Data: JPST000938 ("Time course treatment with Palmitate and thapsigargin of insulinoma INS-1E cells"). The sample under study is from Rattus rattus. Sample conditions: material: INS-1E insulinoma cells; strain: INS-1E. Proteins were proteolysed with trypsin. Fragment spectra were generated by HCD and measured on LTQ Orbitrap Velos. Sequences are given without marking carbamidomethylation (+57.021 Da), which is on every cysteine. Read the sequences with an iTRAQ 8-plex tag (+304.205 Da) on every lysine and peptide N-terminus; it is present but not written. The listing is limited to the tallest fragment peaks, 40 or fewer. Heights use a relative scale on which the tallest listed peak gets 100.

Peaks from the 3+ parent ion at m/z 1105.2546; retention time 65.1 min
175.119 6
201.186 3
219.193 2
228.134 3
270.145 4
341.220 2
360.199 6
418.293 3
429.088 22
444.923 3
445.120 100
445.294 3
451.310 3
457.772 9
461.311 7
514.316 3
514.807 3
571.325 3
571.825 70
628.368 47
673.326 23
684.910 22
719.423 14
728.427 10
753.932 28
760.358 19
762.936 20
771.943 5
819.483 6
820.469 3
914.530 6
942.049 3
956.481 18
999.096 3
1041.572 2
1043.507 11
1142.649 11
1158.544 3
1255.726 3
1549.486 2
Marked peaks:
* 175.119 = y1+ +R
* 360.199 = y3+ +AN
* 673.326 = y6+ +PSE
* 760.358 = y7+ +S
* 956.481 = y9+ +PV
* 1043.507 = y10+ +S
* 1158.544 = y11+ +D
* 461.311 = b1+ +R
* 914.530 = b5+
* 457.772 = b5++
* 514.316 = b6++ +L
* 1142.649 = b7+ +D
* 571.825 = b7++
* 1255.726 = b8+ +I
* 628.368 = b8++
* 684.910 = b9++ +L
* 728.427 = b10++ +S
* 771.943 = b11++ +S
* 942.049 = b14++ +LIN
* 719.423 = b10-H2O++
* 762.936 = b11-H2O++
* 819.483 = b12-H2O++
* 228.134 = int(IN)
* 341.220 = int(LIN)
ID: RPQLDLDILSSLINLCDSPVSPSEANR
Est. probability: 99%
Modified residues: only the fixed ones
Theoretical neutral mass: 3312.7291 Da
Mass error: +3.9 ppm
Explained intensity: 63%
From protein: Family with sequence similarity 110, member A (Fam110a, A0A8I5ZVL3)
Measured neutral mass: 3312.742 Da
Residues whose order the peaks leave open: P2-D5, L12-N14, L15-C16, P19-V20, P22-E24, A25-N26